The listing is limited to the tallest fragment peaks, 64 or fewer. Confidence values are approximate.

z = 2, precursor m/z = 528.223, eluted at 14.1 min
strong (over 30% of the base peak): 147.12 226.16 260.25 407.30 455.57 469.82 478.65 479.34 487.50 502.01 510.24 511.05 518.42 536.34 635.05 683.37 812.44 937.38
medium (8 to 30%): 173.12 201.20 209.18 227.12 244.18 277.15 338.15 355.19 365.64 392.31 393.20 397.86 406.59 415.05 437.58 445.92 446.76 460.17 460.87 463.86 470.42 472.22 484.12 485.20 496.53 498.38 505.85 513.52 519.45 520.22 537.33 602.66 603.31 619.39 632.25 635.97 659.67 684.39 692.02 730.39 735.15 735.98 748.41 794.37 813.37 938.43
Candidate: ENEM[Oxidation]EM[Oxidation]IK
Chance of being right: 0.99
Could also be: none in contention
Modifications: oxidation on M4 and oxidation on M6
Molecular formula: C41H70N10O18S2
Calculated monoisotopic mass: 1054.4311 Da
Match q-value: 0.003
Precursor neutral mass: 1054.431 Da
Residues whose order the peaks leave open: none
Marked peaks: y1 (147.12) | b2-H2O (226.16) | b2 (244.18) | y2 (260.25) | b3-H2O (355.19) | y3 (407.30) | y7 2+ (463.86) | y4 (536.34) | y4 isotope (537.33) | b5-NH3 (632.25) | y5 (683.37) | y5 isotope (684.39) | y6-H2O (794.37) | y6 (812.44) | y6 isotope (813.37)

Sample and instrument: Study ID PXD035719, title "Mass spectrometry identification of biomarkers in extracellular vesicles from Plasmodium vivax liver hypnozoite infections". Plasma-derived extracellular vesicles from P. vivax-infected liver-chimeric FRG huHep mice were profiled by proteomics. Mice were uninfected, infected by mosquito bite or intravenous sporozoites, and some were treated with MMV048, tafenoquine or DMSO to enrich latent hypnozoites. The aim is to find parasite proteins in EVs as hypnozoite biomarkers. Sample conditions: material: plasma extracellular vesicles. Enzyme used for proteolysis: trypsin. Instrument used: Orbitrap Fusion Lumos. Fragmentation used: HCD. Fragments were measured at unit resolution, so match them within 0.5 m/z.